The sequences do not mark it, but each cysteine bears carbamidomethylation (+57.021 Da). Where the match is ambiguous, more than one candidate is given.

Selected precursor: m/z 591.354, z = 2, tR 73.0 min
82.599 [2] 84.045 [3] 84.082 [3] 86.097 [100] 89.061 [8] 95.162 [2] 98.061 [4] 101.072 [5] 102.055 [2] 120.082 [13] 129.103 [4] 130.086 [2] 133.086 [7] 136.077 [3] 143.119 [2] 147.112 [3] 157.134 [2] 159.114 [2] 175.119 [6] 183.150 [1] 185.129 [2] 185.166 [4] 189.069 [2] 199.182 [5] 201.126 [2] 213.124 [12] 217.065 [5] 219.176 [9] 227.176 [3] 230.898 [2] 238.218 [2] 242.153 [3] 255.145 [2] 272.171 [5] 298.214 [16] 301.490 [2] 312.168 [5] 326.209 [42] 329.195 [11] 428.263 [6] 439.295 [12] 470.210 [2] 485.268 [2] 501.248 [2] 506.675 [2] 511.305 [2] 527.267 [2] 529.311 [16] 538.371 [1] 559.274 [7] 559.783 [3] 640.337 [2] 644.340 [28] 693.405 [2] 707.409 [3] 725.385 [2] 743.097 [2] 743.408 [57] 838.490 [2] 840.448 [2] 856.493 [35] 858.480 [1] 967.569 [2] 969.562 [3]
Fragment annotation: 175.119 y(1), 272.171 y(2), 329.195 y(3), 428.263 y(4), 529.311 y(5), 644.340 y(6), 743.408 y(7), 856.493 y(8), 213.124 b(2), 326.209 b(3), 439.295 b(4), 255.145 y(2)-NH3, 312.168 y(3)-NH3, 511.305 y(5)-H2O, 185.129 a(2), 298.214 a(3), 199.182 internal LL-CO, 201.126 internal TV, 227.176 internal LL, 86.097 imm. L/I
Best hit: [Formyl]-LALLVDTVGPR - strong, 90%
Modifications: formylation on the N-terminus | Calculated mass: 1180.6816 Da | Explained intensity: 72% | Bond coverage: 9 of 10 | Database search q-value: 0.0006 | Protein: Carboxypeptidase Q (CPQ, Q9Y646) | Location: 67-77 | Protein's organism: Homo sapiens | Precursor neutral mass: 1180.693 Da | Order not fixed by the main ion series: L1-A2

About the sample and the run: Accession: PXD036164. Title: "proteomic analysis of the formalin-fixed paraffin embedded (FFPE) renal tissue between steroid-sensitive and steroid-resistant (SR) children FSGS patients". Taxonomy: Homo sapiens. Experimental condition: material: kidney biopsy, formalin-fixed paraffin-embedded; clinical group: focal segmental glomerulosclerosis (children). Peptides were generated by digestion with trypsin. The mass spectrometer used was Q Exactive HF, with HCD as the fragmentation method.